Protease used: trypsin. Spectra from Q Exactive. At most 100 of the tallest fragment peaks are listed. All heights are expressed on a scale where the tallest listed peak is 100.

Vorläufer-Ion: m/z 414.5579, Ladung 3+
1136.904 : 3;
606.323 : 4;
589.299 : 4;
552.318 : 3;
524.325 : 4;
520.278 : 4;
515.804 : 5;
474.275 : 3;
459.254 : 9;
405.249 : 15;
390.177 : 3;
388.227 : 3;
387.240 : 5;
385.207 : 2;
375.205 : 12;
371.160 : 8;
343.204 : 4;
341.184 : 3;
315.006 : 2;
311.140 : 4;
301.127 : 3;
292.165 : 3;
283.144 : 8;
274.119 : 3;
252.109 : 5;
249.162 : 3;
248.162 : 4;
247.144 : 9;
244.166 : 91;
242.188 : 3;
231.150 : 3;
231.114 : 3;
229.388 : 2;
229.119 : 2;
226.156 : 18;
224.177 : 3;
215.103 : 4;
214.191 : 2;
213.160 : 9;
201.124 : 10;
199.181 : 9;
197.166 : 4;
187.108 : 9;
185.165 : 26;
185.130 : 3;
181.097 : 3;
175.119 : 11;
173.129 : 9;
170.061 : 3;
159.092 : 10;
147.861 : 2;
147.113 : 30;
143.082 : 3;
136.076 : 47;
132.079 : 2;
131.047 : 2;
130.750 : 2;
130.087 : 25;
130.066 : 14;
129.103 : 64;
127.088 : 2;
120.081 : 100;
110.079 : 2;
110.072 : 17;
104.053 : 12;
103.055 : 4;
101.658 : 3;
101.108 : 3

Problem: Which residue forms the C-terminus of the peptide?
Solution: Lysine (K)

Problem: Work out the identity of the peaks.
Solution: a1 = 101.11, imm. M = 104.05, imm. F = 120.08, y1-H2O = 129.10, y1-NH3 = 130.09, imm. Y = 136.08, y1 = 147.11, DV-CO internal = 187.11, a2 = 214.19, DV internal = 215.10, b2-H2O = 224.18, y2-H2O = 226.16, VM internal = 231.11, b2 = 242.19, y2 = 244.17, YF-CO internal = 283.14, YF internal = 311.14, y3 = 375.21, b3-H2O = 387.24, b3-NH3 = 388.23, b3 = 405.25, y4 = 474.28, a4 = 524.33, b4 = 552.32, y5 = 589.30

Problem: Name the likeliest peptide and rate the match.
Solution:
- KIYFTDVMPK (99%)

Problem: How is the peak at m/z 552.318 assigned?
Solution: The annotation at m/z 552.318 is b4, which stands for the first 4 residues (KIYF), charge 1+.

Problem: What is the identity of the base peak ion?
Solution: m/z 120.081 is identified as imm. F, representing the immonium ion of phenylalanine.

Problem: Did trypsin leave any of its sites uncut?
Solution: Uncut after K1; total 1.

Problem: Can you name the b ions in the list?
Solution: b2, b3 and b4.